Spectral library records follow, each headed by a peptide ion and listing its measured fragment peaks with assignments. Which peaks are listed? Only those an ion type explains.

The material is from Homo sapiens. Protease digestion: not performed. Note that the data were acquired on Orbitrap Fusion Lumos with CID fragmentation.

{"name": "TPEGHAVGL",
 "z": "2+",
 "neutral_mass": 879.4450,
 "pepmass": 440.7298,
 "peaks": [[132.102, 3, "y1"], [171.112, 5, "a2"], [189.123, 47, "y2"], [199.108, 7, "b2"], [288.191, 6, "y3"], [297.136, 6, "b6(2+)"], [328.149, 5, "b3"], [332.673, 48, "y7-H2O(2+)"], [337.666, 19, "b7-H2O(2+)"], [341.679, 4, "y7(2+)"], [346.671, 34, "b7(2+)"], [359.227, 4, "y4"], [366.176, 35, "b8-H2O(2+)"], [375.181, 22, "b8(2+)"], [390.205, 94, "y8(2+)"], [504.220, 7, "b5-H2O"], [522.230, 7, "b5"], [553.307, 11, "y6"], [575.254, 5, "b6-H2O"], [593.269, 28, "b6"], [674.325, 6, "b7-H2O"], [682.350, 30, "y7"], [692.335, 100, "b7"], [749.356, 16, "b8"]]}
Probability: 99%

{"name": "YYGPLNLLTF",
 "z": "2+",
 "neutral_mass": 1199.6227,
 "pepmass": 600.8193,
 "peaks": [[267.133, 56, "y2"], [299.139, 27, "a2"], [327.133, 9, "b2"], [380.218, 31, "y3"], [384.156, 6, "b3"], [475.291, 17, "y4-H2O"], [493.301, 78, "y4"], [691.310, 7, "b6-NH3"], [708.334, 88, "b6"], [804.397, 7, "b7-NH3"], [821.418, 47, "b7"], [856.490, 63, "y8-H2O"], [917.477, 16, "b8-NH3"], [934.502, 100, "b8"], [1018.521, 29, "b9-NH3"], [1035.550, 83, "b9"]]}
Probability: 99%

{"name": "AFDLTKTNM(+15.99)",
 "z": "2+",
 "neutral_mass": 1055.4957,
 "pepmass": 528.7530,
 "peaks": [[166.053, 2, "y1"], [191.118, 31, "a2"], [219.112, 19, "b2"], [263.102, 4, "FD internal"], [280.096, 7, "y2"], [334.139, 47, "b3"], [381.143, 9, "y3"], [410.695, 6, "y7-H2O(2+)"], [419.228, 16, "a4"], [447.223, 30, "b4"], [492.212, 4, "y4-NH3"], [493.236, 6, "y8(2+)"], [509.238, 36, "y4"], [548.271, 21, "b5"], [592.276, 6, "y5-H2O"], [610.285, 89, "y5"], [676.364, 4, "b6"], [706.349, 2, "y6-NH3"], [723.370, 36, "y6"], [777.413, 6, "b7"], [838.397, 100, "y7"]]}
Probability: 99%

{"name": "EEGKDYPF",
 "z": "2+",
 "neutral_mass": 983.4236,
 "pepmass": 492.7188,
 "peaks": [[241.082, 4, "b2-H2O"], [263.139, 64, "y2"], [401.174, 19, "b7-H2O(2+)"], [426.199, 13, "y3"], [541.229, 12, "y4"], [704.288, 100, "b6-H2O"], [726.342, 8, "y6"], [801.341, 2, "b7-H2O"]]}
Probability: 95%